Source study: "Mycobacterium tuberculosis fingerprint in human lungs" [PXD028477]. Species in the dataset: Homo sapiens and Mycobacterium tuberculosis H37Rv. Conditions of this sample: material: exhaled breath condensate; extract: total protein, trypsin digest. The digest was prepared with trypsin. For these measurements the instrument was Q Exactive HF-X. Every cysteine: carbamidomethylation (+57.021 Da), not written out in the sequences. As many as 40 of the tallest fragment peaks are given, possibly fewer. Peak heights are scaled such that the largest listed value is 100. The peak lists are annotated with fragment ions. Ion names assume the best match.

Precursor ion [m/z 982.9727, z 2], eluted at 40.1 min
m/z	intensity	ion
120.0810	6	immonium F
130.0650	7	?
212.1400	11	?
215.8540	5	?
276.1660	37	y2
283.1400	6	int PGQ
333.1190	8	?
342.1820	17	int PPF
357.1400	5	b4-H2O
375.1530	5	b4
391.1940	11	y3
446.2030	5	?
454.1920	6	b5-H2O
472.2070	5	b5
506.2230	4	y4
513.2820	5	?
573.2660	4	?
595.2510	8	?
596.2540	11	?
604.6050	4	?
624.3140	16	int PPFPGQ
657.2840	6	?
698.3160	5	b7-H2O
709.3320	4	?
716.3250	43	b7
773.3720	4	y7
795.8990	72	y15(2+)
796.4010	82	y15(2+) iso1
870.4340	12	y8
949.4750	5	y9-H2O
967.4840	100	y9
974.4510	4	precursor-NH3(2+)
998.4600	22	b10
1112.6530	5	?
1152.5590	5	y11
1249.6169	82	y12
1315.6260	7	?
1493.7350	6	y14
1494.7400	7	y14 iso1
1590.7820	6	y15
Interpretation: TTGDPPFPGQPPPVAN(+0.98)DTR, 98%
Molecular formula: C86H129N23O30
Theoretical neutral mass: 1963.9276 Da
Intensity explained: 86%
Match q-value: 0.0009
Protein: Alanine and proline-rich secreted protein Apa (apa, P9WIR7)
Organism: Mycobacterium tuberculosis
Residues the ladder does not order: T1-D4, P6-F7, G9-Q10, P13-A15, T18-R19